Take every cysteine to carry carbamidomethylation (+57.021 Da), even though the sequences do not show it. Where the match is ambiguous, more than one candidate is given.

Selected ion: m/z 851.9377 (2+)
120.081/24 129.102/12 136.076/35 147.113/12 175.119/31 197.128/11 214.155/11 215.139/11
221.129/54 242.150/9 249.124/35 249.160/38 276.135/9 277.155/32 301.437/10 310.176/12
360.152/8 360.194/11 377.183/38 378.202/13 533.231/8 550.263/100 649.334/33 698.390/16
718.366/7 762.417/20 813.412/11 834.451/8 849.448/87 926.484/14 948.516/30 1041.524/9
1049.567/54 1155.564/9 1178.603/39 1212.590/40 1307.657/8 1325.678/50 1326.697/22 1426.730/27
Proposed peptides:
#1 YLTFETVSLVPYDR | 0.99
Calculated monoisotopic mass: 1701.8614 Da
Precursor error: -0.3 ppm
Share of listed intensity explained: 75%
Protein match: X-prolyl aminopeptidase (aminopeptidase P) 2, membrane-bound (xpnpep2, Q6ZM25)
Stretches of unproven order: Y1-L2, P11-D13
Labelled peaks:
120.081  imm. F
136.076  imm. Y
175.119  y1
197.128  int VP
215.139  int LT
221.129  int TF-CO
249.124  int TF
249.160  a2
277.155  b2
360.194  b3-H2O
378.202  b3
533.231  y4-NH3
550.263  y4
649.334  y5
762.417  y6
849.448  y7
948.516  y8
1049.567  y9
1178.603  y10
1307.657  y11-H2O
1325.678  y11
1426.730  y12

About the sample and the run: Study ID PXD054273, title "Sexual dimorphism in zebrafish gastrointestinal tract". Species: Danio rerio. Sample conditions: material: gastrointestinal tract. The digest was prepared with trypsin. Acquisition details: instrument Q Exactive HF, fragmentation HCD.